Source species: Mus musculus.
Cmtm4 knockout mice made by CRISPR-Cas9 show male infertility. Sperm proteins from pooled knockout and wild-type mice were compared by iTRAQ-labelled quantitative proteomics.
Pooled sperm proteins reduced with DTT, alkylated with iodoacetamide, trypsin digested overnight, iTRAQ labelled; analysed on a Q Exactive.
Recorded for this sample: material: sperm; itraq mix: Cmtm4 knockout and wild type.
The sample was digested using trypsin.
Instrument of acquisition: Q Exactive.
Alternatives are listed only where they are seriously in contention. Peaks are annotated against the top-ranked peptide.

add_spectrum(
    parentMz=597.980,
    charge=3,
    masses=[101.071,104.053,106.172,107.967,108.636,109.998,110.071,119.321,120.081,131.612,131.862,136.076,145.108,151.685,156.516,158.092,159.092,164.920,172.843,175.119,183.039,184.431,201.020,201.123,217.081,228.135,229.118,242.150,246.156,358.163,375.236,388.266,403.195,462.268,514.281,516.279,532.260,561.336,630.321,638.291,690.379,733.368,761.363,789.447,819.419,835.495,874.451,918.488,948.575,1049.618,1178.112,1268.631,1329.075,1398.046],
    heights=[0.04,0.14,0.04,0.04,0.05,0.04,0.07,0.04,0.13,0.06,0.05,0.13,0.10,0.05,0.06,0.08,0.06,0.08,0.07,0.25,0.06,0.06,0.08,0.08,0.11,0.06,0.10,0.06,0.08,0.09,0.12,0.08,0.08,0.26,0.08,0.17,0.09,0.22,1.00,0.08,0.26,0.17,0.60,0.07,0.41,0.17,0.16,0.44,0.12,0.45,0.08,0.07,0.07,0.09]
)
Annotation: 175.12 y1 +R | 375.24 y3 +SI | 462.27 y4 +S | 561.34 y5 +V | 690.38 y6 +E | 819.42 y7 +E | 918.49 y8 +V | 403.20 b2 +[iTRAQ4plex]-EE | 516.28 b3 +L | 630.32 b4 +N | 761.36 b5 +M | 874.45 b6 +I | 158.09 y1-NH3 | 246.16 a1 | 733.37 a5 | 201.12 internal SI | 228.14 internal LN | 229.12 internal VE | 358.16 internal VEE | 104.05 Imm-M | 145.11 intact tag
Putative peptide: [iTRAQ4plex]-EELNMIVEEVSSIR
P(correct): 99%
Not ruled out: none
Modified residues: an iTRAQ 4-plex tag on the N-terminus; Molecular formula: C73[13C]3H130N19[15N]O27S; Theoretical neutral mass: 1790.9206 Da; Intensity explained: 63%; Cleavages seen: 11 of 13; Species: Mus musculus; Neutral mass: 1790.918 Da